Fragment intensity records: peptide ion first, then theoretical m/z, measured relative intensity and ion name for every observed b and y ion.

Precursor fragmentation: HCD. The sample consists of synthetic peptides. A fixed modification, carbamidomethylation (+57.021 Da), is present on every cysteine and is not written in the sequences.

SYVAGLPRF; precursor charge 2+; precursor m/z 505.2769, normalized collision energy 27
251.10	739	b2
350.17	280	b3
380.23	50	y7^2+
419.24	190	y3
421.21	50	b4
478.23	20	b5
532.32	60	y4
589.35	649	y5
660.38	999	y6
759.45	579	y7

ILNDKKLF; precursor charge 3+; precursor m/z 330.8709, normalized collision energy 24
166.09	110	y1
227.18	20	b2
279.17	20	y2
325.70	20	y5^2+
356.72	30	b6^2+
382.72	210	y6^2+
407.27	30	y3
439.26	999	y7^2+
535.36	30	y4
650.39	90	y5
712.44	60	b6
764.43	80	y6

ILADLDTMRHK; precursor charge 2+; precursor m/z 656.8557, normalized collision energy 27
147.11	294	y1
227.18	646	b2
284.17	118	y2
298.21	176	b3
413.24	353	b4
440.27	118	y3
450.74	235	y7^2+
508.25	118	y8^2+
526.32	59	b5
543.77	705	y9^2+
571.31	118	y4
583.80	118	b10^2+
600.31	705	y10^2+
641.35	118	b6
672.36	353	y5
787.39	411	y6
900.47	294	y7
1015.50	353	y8
1029.54	176	b9
1086.54	999	y9
1166.60	118	b10
1199.62	59	y10

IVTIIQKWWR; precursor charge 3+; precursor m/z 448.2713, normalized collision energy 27
175.12	170	y1
213.16	200	b2
314.21	20	b3
361.20	70	y2
458.76	270	y6^2+
515.30	110	y7^2+
547.28	170	y3
565.83	999	y8^2+
615.36	430	y9^2+
675.37	160	y4
803.43	240	y5
916.52	360	y6
1029.60	40	y7

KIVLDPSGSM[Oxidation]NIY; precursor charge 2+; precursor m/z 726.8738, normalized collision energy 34
182.08	190	y1
242.19	200	b2
295.17	150	y2
333.71	10	b6^2+
341.25	400	b3
377.23	30	b7^2+
405.74	10	b8^2+
449.26	70	b9^2+
454.34	480	b4
522.77	60	b10^2+
569.37	999	b5
579.79	50	b11^2+
636.34	50	b12^2+
666.42	20	b6
753.45	130	b7
810.47	170	b8
884.38	80	y8
897.50	230	b9
1044.54	210	b10
1158.58	370	b11
1271.67	10	b12

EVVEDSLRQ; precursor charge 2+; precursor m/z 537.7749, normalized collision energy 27
147.08	90	y1
229.12	579	b2
303.18	130	y2
328.19	30	b3
416.26	50	y3
423.72	160	y7^2+
503.29	270	y4
618.32	669	y5
747.36	999	y6
846.43	889	y7
928.47	40	b8

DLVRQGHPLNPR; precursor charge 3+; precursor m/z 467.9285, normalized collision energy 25
175.12	40	y1
229.12	60	b2
272.17	40	y2
298.68	999	y5^2+
367.21	20	y6^2+
386.21	160	y3
403.72	539	b7^2+
452.24	40	b8^2+
459.75	30	y8^2+
499.30	140	y4
508.79	30	b9^2+
537.80	50	y9^2+
565.81	50	b10^2+
587.33	170	y10^2+
596.35	839	y5
612.35	10	b5
669.37	140	b6
806.43	450	b7

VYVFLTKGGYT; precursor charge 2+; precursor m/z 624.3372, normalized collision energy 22
120.07	70	y1
263.14	859	b2
283.13	40	y2
362.21	430	b3
397.17	20	y4
443.74	20	y8^2+
493.27	150	y9^2+
509.28	110	b4
525.27	130	y5
564.81	80	b10^2+
574.80	30	y10^2+
622.36	120	b5
626.31	450	y6
723.41	40	b6
739.40	440	y7
851.50	20	b7
886.47	999	y8
965.55	60	b9
985.54	759	y9
1128.61	100	b10
1148.60	50	y10

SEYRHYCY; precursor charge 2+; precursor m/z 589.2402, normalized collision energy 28
182.08	80	y1
217.08	140	b2
337.16	50	b5^2+
342.11	589	y2
399.67	20	y5^2+
418.69	190	b6^2+
481.20	330	y6^2+
498.70	999	b7^2+
505.18	110	y3
536.25	180	b4
545.72	60	y7^2+
642.23	60	y4
673.31	519	b5
798.34	90	y5
836.37	500	b6
961.40	200	y6
996.40	40	b7